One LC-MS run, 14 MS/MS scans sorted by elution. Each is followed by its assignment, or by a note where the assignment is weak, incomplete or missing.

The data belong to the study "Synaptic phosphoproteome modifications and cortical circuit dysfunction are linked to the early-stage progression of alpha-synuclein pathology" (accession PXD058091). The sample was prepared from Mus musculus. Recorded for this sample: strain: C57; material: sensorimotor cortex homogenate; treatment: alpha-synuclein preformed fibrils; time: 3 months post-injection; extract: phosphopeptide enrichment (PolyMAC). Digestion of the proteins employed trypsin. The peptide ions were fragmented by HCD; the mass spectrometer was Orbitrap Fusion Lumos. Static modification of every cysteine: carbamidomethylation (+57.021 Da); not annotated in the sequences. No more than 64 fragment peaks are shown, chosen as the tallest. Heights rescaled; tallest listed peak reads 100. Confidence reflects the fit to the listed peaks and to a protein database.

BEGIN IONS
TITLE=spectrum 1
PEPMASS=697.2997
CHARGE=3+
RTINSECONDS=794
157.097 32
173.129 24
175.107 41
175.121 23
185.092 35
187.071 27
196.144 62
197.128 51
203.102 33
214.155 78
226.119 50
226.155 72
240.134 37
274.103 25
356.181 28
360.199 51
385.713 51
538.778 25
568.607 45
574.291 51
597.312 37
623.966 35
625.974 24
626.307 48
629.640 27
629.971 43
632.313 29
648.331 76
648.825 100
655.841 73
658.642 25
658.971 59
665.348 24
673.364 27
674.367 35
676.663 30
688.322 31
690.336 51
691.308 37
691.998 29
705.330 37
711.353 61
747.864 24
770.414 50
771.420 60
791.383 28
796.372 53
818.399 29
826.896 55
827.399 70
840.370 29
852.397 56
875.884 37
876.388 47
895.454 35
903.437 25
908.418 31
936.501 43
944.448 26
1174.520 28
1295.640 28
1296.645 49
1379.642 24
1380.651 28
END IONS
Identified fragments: 214.155 -> a2; 655.841 -> y12-H3PO4^2; 711.353 -> y6; 574.291 -> y5; 360.199 -> y3; 876.388 -> y16-H3PO4^2 M+1; 936.501 -> y8; 691.308 -> precursor-H2O^3; 875.884 -> y16-H3PO4^2; 840.370 -> y15-H3PO4^2; 1174.520 -> y10; 356.181 -> y6^2; 538.778 -> y10-H3PO4^2; 274.103 -> int ASD; 175.121 -> y1
Assignment: QIASDS[+79.9663]PHAS[+79.9663]PKHVDANR
Match confidence: medium, 80%
Close rivals: QIAS[+79.9663]DSPHAS[+79.9663]PKHVDANR (very low, 15%)
The site of the modification is ambiguous.

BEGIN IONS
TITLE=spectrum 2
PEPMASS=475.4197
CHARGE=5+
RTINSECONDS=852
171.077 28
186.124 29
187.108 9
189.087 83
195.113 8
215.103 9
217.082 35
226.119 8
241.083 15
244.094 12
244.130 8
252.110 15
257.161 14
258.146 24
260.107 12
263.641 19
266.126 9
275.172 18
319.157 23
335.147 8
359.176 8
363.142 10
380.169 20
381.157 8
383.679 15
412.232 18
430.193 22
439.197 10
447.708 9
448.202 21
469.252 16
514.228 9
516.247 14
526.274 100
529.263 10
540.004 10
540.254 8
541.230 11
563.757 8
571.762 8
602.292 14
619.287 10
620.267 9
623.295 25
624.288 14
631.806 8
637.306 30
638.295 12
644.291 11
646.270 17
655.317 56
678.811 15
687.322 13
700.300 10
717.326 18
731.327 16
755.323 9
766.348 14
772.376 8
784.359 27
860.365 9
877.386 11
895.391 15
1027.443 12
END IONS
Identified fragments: 526.274 -> y5; 189.087 -> a2; 655.317 -> y6; 217.082 -> b2; 637.306 -> y6-H2O; 186.124 -> int GK; 784.359 -> y7; 258.146 -> y2-NH3; 319.157 -> y6-H2O^2; 430.193 -> int GKED; 448.202 -> y8-NH3^2; 380.169 -> int GGHQ; 263.641 -> y5^2; 412.232 -> y3; 275.172 -> y2; 646.270 -> b6; 469.252 -> y4; 731.327 -> b13^2; 895.391 -> y8-NH3; 252.110 -> int GGH; 383.679 -> y7-H2O^2; 624.288 -> b11^2; 257.161 -> y2-H2O; 766.348 -> y7-H2O; 260.107 -> int MQ; 244.094 -> int DQ; 638.295 -> y6-NH3; 1027.443 -> y9; 700.300 -> b19^3; 447.708 -> y8-H2O^2; 860.365 -> b8; 215.103 -> int DV; 187.108 -> int DV-CO; 514.228 -> y9^2; 266.126 -> b5^2; 244.130 -> int DK; 563.757 -> y10^2; 359.176 -> int MQV
Assignment: SEGKEDVDKMQVDQEEGGHQK
Match confidence: high, 99%

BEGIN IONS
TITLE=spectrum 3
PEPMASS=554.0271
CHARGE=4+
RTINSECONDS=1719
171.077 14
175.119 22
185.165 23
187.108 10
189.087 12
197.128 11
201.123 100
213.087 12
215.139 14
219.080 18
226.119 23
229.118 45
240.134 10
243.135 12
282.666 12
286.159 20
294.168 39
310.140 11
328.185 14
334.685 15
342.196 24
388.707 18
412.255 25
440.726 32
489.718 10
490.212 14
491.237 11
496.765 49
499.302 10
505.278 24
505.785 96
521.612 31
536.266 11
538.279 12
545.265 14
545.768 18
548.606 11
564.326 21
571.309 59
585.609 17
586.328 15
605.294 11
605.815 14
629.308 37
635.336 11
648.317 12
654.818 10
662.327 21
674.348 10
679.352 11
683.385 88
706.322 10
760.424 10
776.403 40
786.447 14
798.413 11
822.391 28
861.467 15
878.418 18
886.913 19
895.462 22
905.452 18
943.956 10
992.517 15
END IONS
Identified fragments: 201.123 -> a2; 229.118 -> b2; 776.403 -> y7; 629.308 -> y16^3; 822.391 -> y14^2; 662.327 -> y17^3; 564.326 -> y5; 886.913 -> y15^2; 905.452 -> y8; 388.707 -> y7^2; 328.185 -> b3; 282.666 -> y5^2; 679.352 -> y6; 548.606 -> y14^3; 706.322 -> y12-NH3^2; 654.818 -> b11^2
Assignment: DLVLESKQEHEEPDGGFRK
Match confidence: fairly high, 90%

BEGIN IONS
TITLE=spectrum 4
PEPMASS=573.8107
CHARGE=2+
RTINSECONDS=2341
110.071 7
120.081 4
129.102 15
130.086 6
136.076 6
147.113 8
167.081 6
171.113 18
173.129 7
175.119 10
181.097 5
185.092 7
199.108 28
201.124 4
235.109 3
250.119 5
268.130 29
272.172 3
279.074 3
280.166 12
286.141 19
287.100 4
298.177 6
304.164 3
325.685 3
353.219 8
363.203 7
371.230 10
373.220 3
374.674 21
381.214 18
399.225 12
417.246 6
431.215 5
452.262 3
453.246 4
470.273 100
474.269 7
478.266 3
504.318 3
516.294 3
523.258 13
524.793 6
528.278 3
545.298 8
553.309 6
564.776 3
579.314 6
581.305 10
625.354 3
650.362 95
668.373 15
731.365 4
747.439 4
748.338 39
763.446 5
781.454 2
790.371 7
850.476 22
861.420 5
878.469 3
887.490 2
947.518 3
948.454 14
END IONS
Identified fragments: 129.102 -> y1-H2O; 147.113 -> y1; 790.371 -> b7; 130.086 -> y1-NH3; 120.081 -> imm. F; 287.100 -> b3; 747.439 -> y6; 516.294 -> y9^2; 528.278 -> b5; 504.318 -> y4
Assignment: DGNLKDFPIK
Match confidence: fairly high, 90%

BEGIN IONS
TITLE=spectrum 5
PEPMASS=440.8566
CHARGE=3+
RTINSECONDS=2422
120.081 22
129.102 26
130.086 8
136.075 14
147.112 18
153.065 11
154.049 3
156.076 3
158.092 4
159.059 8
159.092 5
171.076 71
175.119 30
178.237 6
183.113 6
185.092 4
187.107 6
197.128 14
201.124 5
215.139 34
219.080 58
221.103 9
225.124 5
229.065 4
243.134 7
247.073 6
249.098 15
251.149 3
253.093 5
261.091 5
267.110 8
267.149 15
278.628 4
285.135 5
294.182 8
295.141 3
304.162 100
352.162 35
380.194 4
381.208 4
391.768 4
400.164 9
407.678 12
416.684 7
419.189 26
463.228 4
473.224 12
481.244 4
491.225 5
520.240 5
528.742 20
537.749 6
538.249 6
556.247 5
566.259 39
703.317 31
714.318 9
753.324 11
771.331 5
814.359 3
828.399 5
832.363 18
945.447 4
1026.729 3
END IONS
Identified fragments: 304.162 -> y2; 219.080 -> a2; 566.259 -> y4; 352.162 -> y5^2; 215.139 -> int EL-CO; 703.317 -> y5; 175.119 -> y1; 419.189 -> y3; 120.081 -> imm. F; 528.742 -> y8-H2O^2; 832.363 -> y6; 249.098 -> int EH-H2O; 473.224 -> y7^2; 407.678 -> y6-H2O^2; 400.164 -> int HFD; 267.110 -> int EH; 416.684 -> y6^2; 243.134 -> int EL; 538.249 -> y8^2 M+1; 537.749 -> y8^2; 247.073 -> b2; 285.135 -> int HF; 225.124 -> int EL-H2O; 261.091 -> int ME; 158.092 -> y1-NH3; 229.065 -> b2-H2O; 945.447 -> y7; 380.194 -> int LEH; 814.359 -> y6-H2O
Assignment: DMELEHFDER
Match confidence: high, 99%

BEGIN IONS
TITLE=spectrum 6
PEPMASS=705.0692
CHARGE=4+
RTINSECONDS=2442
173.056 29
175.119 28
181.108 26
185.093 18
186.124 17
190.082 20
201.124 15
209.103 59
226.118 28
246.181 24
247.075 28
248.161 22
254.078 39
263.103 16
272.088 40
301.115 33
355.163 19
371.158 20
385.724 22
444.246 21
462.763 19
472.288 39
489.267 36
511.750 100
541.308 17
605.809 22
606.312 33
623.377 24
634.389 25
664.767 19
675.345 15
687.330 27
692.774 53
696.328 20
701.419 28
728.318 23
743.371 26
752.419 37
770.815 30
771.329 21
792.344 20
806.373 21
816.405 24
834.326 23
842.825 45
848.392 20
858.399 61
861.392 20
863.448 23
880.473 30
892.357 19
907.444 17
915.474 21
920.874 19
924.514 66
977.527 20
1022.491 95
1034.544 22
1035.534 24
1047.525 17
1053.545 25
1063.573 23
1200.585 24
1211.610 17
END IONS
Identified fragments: 842.825 -> b15^2; 752.419 -> y6; 489.267 -> y8^2; 301.115 -> b3; 880.473 -> y7; 173.056 -> b2; 246.181 -> y2; 623.377 -> y5; 863.448 -> y7-NH3; 1034.544 -> y9; 977.527 -> y8; 920.874 -> b17^2; 355.163 -> int PQE; 892.357 -> b16^2
Assignment: DGQPCMDHDRQTGEGVGPQEYTLVK
Match confidence: fairly high, 90%

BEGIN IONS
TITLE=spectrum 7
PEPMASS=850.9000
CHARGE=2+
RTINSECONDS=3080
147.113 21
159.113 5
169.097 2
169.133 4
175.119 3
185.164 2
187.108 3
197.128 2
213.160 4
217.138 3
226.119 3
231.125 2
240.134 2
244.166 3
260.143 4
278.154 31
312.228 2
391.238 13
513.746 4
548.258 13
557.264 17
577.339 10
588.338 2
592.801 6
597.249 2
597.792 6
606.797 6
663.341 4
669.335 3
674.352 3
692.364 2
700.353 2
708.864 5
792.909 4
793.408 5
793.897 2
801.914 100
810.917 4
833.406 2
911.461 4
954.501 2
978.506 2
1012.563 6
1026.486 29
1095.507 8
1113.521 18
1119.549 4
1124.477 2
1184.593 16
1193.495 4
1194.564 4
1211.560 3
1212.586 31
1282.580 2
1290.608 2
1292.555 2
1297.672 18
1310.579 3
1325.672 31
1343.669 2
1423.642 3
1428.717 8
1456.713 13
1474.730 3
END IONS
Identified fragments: 801.914 -> precursor-H3PO4^2; 1212.586 -> b11-H3PO4; 278.154 -> y2; 1325.672 -> b12-H3PO4; 1026.486 -> b9-H3PO4; 147.113 -> y1; 1113.521 -> b10-H3PO4; 557.264 -> b10-H3PO4^2; 1456.713 -> b13-H3PO4; 391.238 -> y3; 577.339 -> y5; 606.797 -> b11-H3PO4^2; 708.864 -> y12-H3PO4^2; 159.113 -> a2; 911.461 -> b8-H3PO4; 260.143 -> y2-H2O; 213.160 -> int VL; 513.746 -> b9-H3PO4^2; 663.341 -> b12-H3PO4^2; 1193.495 -> b10-H2O; 1310.579 -> b11; 1423.642 -> b12; 669.335 -> b6-H3PO4; 674.352 -> y11^2; 187.108 -> b2; 597.249 -> b10-H2O^2; 169.097 -> b2-H2O; 692.364 -> y6; 185.164 -> int VL-CO; 1292.555 -> b11-H2O; 1124.477 -> b9
Assignment: SVS[+79.9663]QERLEDSVLMK
Match confidence: high, 98%

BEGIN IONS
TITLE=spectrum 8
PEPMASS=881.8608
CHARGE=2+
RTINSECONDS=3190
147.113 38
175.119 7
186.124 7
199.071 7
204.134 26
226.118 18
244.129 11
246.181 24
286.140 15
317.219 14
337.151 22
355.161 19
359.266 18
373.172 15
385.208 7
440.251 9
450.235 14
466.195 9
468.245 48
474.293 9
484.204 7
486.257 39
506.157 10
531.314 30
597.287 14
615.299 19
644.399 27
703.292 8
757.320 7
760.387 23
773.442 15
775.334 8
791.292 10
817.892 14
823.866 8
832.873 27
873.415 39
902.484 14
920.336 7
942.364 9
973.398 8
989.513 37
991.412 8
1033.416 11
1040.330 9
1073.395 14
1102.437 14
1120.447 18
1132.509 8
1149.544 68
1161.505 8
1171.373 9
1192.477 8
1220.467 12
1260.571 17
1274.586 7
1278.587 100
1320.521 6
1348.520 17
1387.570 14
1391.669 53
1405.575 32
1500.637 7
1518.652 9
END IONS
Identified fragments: 147.113 -> y1; 832.873 -> precursor-H3PO4^2; 204.134 -> y2; 1348.520 -> b12-H3PO4; 1073.395 -> b10-H3PO4; 317.219 -> y3; 1220.467 -> b11-H3PO4; 1040.330 -> b9; 1171.373 -> b10; 186.124 -> y2-H2O; 199.071 -> b2
Assignment: [-17.0265]-QSSS[+79.9663]SRDDNMFQIGK
Match confidence: very low, 35%
Close rivals: [-17.0265]-QSS[+79.9663]SSRDDNMFQIGK (very low, 30%); [-17.0265]-QSSSS[+79.9663]RDDNMFQIGK (very low, 25%)
The site of the modification is ambiguous.

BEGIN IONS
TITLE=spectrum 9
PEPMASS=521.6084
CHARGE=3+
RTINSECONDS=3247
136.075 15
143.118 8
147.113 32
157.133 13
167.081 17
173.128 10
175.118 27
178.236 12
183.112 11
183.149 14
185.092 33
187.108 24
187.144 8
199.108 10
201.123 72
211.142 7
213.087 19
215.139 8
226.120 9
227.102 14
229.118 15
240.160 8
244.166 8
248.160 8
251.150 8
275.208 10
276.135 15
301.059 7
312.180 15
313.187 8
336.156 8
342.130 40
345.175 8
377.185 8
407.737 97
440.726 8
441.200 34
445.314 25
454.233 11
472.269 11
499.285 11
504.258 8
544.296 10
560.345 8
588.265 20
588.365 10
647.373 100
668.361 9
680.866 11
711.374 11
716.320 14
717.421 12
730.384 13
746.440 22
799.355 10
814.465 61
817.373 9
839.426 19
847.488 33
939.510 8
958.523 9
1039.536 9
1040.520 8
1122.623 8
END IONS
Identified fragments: 647.373 -> y6; 342.130 -> b3; 441.200 -> b4; 847.488 -> y8; 185.092 -> a2; 147.113 -> y1; 445.314 -> y4; 746.440 -> y7; 588.265 -> b5; 213.087 -> b2; 716.320 -> b6; 275.208 -> y2; 799.355 -> b7-H2O; 817.373 -> b7; 958.523 -> y9-NH3; 1122.623 -> y10; 560.345 -> y5; 377.185 -> int FQT
Assignment: DPEVFQTVSDGLKK
Match confidence: high, 98%

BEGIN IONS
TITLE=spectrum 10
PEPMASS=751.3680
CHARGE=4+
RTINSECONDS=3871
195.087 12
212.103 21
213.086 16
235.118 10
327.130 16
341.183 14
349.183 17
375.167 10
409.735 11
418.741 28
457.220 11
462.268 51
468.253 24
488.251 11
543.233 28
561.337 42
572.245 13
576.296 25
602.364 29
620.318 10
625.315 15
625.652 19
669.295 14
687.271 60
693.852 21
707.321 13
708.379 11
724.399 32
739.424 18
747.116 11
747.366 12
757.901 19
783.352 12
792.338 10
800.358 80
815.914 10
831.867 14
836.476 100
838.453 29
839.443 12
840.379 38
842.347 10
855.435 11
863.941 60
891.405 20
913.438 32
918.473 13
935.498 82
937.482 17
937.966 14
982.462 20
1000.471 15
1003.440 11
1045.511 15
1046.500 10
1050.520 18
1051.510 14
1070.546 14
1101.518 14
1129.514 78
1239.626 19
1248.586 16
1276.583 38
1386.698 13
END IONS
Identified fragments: 836.476 -> y7; 800.358 -> b7; 1129.514 -> b10; 863.941 -> y15^2; 687.271 -> b6; 1276.583 -> b11; 913.438 -> b8; 602.364 -> y5; 418.741 -> y7^2; 576.296 -> y15^3; 693.852 -> y12^2; 982.462 -> b9-H2O; 1239.626 -> y11; 757.901 -> y13^2; 625.652 -> y16^3 M+1; 739.424 -> y6; 937.482 -> y16^2; 1248.586 -> a11; 213.086 -> int PD; 1045.511 -> y18^2; 625.315 -> y16^3; 1000.471 -> b9; 341.183 -> int PDK; 1101.518 -> a10; 572.245 -> b5; 1386.698 -> y12; 747.366 -> precursor-NH3^4 M+1; 488.251 -> int FPDK; 457.220 -> b4; 409.735 -> y7-H2O^2; 747.116 -> precursor-NH3^4; 235.118 -> int PH; 620.318 -> y11^2
Assignment: DRANDDLLSEFPDKFGSCVPHTTRPK
Match confidence: high, 99%

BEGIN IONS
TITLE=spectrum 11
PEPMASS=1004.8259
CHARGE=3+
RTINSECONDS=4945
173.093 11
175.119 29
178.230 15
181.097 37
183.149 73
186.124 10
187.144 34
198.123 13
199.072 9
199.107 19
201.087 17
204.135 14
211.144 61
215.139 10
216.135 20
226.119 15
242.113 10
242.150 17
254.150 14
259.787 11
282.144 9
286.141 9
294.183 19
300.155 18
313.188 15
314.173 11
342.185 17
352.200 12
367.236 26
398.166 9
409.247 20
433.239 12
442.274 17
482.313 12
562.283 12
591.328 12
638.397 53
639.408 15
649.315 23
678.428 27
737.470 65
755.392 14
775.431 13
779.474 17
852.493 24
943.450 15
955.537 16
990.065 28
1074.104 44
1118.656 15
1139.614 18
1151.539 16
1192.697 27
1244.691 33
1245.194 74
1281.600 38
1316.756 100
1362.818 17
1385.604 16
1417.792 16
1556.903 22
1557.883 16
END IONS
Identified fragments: 1316.756 -> y12; 175.119 -> y1; 678.428 -> y6; 300.155 -> b3; 779.474 -> y7; 1417.792 -> y13; 1118.656 -> y10; 755.392 -> b7; 482.313 -> y4; 282.144 -> b3-H2O
Assignment: DAIQKQAS[+79.9663]EDSNDLTPTLPETPVPLPR
Match confidence: low, 50%
Close rivals: DAIQKQASEDS[+79.9663]NDLTPTLPETPVPLPR (very low, 25%); DAIQKQASEDSNDLT[+79.9663]PTLPETPVPLPR (very low, 15%)
The site of the modification is ambiguous.

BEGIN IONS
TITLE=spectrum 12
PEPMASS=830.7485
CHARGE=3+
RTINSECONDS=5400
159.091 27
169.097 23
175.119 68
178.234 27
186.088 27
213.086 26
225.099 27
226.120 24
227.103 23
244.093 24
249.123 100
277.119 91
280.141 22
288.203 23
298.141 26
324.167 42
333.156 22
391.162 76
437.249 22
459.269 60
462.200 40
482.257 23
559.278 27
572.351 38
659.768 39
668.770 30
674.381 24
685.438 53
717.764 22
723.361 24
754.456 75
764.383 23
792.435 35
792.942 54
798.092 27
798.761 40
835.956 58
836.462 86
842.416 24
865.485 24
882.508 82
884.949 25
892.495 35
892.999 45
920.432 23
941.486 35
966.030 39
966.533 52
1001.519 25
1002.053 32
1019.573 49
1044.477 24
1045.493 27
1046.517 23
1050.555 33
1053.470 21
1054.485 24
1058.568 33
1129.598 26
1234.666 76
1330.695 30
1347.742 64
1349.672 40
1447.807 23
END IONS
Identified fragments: 249.123 -> a2; 277.119 -> b2; 836.462 -> y15-H3PO4^2 M+1; 882.508 -> y8-H3PO4; 1234.666 -> y11-H3PO4; 391.162 -> b3; 754.456 -> y7-H3PO4; 175.119 -> y1; 1347.742 -> y12-H3PO4; 459.269 -> y4; 835.956 -> y15-H3PO4^2; 792.942 -> y14-H3PO4^2 M+1; 685.438 -> y6; 966.533 -> y17-H3PO4^2 M+1; 1019.573 -> y9-H3PO4; 892.999 -> y16-H3PO4^2 M+1; 324.167 -> int SHV; 462.200 -> b4; 966.030 -> y17-H3PO4^2; 572.351 -> y5; 941.486 -> y16^2; 792.435 -> y14-H3PO4^2; 892.495 -> y16-H3PO4^2; 1058.568 -> y19-H3PO4^2; 1050.555 -> y18^2; 798.092 -> precursor-H3PO4^3; 559.278 -> y9^2; 186.088 -> int NA; 225.099 -> int SH; 1045.493 -> b9; 884.949 -> y15^2; 674.381 -> y12-H3PO4^2; 723.361 -> y12^2; 244.093 -> int EN; 288.203 -> y2; 764.383 -> y13-NH3^2; 333.156 -> int NAF; 437.249 -> int LSHV
Assignment: FENAFLSHVISQHQS[+79.9663]LLGNIR
Match confidence: high, 99%

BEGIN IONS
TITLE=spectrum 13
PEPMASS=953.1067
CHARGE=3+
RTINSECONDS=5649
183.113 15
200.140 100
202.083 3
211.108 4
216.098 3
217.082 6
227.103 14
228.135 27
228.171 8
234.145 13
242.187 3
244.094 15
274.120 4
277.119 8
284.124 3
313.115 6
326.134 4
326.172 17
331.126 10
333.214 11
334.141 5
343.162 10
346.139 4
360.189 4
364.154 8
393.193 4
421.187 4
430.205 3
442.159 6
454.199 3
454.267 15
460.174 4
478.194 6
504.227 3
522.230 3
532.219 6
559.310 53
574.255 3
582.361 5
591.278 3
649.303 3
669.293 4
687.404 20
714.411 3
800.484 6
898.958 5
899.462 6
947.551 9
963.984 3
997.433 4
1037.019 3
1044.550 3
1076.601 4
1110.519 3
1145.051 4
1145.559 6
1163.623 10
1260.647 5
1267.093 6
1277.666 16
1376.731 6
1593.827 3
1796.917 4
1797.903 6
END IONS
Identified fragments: 200.140 -> a2; 559.310 -> y5; 228.135 -> b2; 687.404 -> y6; 326.172 -> int PEV; 1277.666 -> y11; 454.267 -> int KPEV; 244.094 -> int DQ; 227.103 -> int PE; 234.145 -> y2; 333.214 -> y3; 1163.623 -> y10; 343.162 -> b3; 331.126 -> int DQS; 947.551 -> y8; 228.171 -> int VK; 364.154 -> int SEF; 277.119 -> int EF; 313.115 -> int DQS-H2O; 1376.731 -> y12; 800.484 -> y7; 217.082 -> int SE; 1145.559 -> y20-H3PO4^2 M+1; 899.462 -> y16-H3PO4^2 M+1; 478.194 -> int NSEF; 334.141 -> int FEG; 898.958 -> y16-H3PO4^2; 1260.647 -> y11-NH3; 1076.601 -> y9; 211.108 -> b2-NH3; 1796.917 -> y16-H3PO4; 326.134 -> b3-NH3; 1145.051 -> y20-H3PO4^2; 346.139 -> int SEF-H2O; 202.083 -> int NS; 454.199 -> b4-NH3; 242.187 -> int LK; 1037.019 -> y18-H3PO4^2; 216.098 -> int QS
Assignment: NIDQSEFEGFS[+79.9663]FVNSEFLKPEVKS
Match confidence: fairly high, 95%

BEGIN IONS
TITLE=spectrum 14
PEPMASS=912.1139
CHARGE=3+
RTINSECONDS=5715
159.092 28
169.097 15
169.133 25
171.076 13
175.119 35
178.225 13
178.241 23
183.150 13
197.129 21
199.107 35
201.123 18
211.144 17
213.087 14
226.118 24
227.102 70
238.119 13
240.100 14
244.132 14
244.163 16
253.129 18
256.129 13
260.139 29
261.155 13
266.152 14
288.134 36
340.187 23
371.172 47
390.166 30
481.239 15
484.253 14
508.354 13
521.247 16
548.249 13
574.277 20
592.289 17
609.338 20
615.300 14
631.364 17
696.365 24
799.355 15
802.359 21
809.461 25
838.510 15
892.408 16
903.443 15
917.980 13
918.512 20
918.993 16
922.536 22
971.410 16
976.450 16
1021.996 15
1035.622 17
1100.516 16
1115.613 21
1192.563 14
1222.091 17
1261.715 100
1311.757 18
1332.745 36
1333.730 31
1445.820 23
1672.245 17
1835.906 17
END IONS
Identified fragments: 1261.715 -> y11; 371.172 -> b3-H2O; 1332.745 -> y12; 288.134 -> b2; 390.166 -> int PEY; 260.139 -> a2; 159.092 -> imm. W; 809.461 -> y7; 696.365 -> y6; 340.187 -> int PEI; 1445.820 -> y13; 922.536 -> y8; 802.359 -> b7-H3PO4; 609.338 -> y5; 631.364 -> y11^2; 1035.622 -> y9; 481.239 -> y4; 484.253 -> b4-H2O; 244.132 -> y2-NH3; 261.155 -> y2
Assignment: TWTLCGT[+79.9663]PEYLAPEIILSKGYNK
Match confidence: medium, 70%
Close rivals: TWT[+79.9663]LCGTPEYLAPEIILSKGYNK (very low, 25%)
The site of the modification is ambiguous.